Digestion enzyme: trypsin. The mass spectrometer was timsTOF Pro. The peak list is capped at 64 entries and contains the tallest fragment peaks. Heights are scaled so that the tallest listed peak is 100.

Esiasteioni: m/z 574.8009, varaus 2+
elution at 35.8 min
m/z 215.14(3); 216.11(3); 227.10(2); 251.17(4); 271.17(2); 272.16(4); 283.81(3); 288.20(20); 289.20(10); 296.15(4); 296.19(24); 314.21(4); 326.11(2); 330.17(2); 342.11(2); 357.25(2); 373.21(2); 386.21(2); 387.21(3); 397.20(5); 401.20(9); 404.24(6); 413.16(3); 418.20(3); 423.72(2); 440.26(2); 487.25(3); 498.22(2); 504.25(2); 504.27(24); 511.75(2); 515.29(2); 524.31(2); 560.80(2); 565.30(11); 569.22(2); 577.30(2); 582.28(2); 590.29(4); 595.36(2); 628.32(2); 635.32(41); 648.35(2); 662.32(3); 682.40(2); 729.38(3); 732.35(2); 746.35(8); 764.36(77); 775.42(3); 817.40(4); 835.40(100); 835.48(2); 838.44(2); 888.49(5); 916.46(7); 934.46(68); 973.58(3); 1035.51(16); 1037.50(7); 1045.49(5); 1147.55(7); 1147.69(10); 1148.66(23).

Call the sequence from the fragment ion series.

Precursor neutral mass is 1147.587 Da (m/z 574.8009, charge state 2+).

y ions: C-terminus first, starting mass water plus a proton (19.018):
y2 288.20: +269.18 = maybe L/I + R; order not shown
y4 504.27: +216.07 = maybe D + T, or E + S; order not shown
y5 635.32: +131.05 = M
y6 764.36: +129.04 = E
y7 835.40: +71.04 = A
y8 934.46: +99.06 = V
y9 1035.51: +101.05 = T
Going from the last y ion to the whole peptide (MH+): 113.08 = L/I

b-ion series, N-terminus onward, starting at 1.007 (a proton):
b2 215.14: +214.13 = maybe L/I + T; order not shown
b3 314.21: +99.07 = V

Sequence with mass gaps: LTVAEM[216.07][269.18]. Mass does not tell L from I, so L stands for either.

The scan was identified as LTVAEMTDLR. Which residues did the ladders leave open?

The gap of 216.07 is TD, calculated 216.075.
The gap of 269.18 is LR, calculated 269.185.
Its calculated mass is 1147.591 Da, and the precursor gives 1147.587.

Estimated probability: 99%
Peaks accounted for:
  215.14 b2
  271.17 y2-NH3
  272.16 int TVA
  288.20 y2
  296.19 b3-H2O
  314.21 b3
  330.17 int TDL
  401.20 int TVAE
  418.20 y7++
  487.25 y4-NH3
  504.27 y4
  635.32 y5
  746.35 y6-H2O
  764.36 y6
  835.40 y7
  916.46 y8-H2O
  934.46 y8
  1035.51 y9